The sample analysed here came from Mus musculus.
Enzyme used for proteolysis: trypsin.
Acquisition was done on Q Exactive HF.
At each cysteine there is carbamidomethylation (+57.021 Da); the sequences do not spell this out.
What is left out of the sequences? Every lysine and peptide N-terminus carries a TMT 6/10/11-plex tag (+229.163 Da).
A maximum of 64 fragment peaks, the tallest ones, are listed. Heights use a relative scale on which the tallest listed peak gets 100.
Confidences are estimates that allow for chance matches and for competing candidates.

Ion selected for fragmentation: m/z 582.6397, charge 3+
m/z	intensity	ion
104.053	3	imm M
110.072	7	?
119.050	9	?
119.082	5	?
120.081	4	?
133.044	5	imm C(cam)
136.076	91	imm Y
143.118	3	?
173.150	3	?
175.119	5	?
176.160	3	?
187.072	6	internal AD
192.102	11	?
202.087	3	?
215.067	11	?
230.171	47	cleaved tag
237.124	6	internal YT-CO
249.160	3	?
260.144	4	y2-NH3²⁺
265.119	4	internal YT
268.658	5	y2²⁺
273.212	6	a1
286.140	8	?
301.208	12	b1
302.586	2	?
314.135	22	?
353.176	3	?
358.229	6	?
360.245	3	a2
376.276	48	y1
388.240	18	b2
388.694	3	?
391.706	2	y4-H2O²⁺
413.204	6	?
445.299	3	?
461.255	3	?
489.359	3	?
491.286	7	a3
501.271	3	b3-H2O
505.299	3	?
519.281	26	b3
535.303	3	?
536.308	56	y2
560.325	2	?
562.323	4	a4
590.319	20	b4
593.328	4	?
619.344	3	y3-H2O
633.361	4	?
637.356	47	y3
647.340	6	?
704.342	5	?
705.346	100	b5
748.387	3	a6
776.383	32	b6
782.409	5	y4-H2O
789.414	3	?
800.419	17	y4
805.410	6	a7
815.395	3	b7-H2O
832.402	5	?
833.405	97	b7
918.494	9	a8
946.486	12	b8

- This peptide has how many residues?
  The peptide is 12 residues long.

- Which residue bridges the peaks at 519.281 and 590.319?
  The gap equals 71.038 and corresponds to alanine (A), which has a residue mass of 71.037.

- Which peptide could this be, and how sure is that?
  ASMADAGLYTCK
ID confidence: high, 99%

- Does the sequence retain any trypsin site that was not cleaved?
  No site was missed.

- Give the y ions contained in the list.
  y1, y2, y3 and y4.

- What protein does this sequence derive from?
  Titin (Ttn, A2ASS6), residues 9200 to 9211.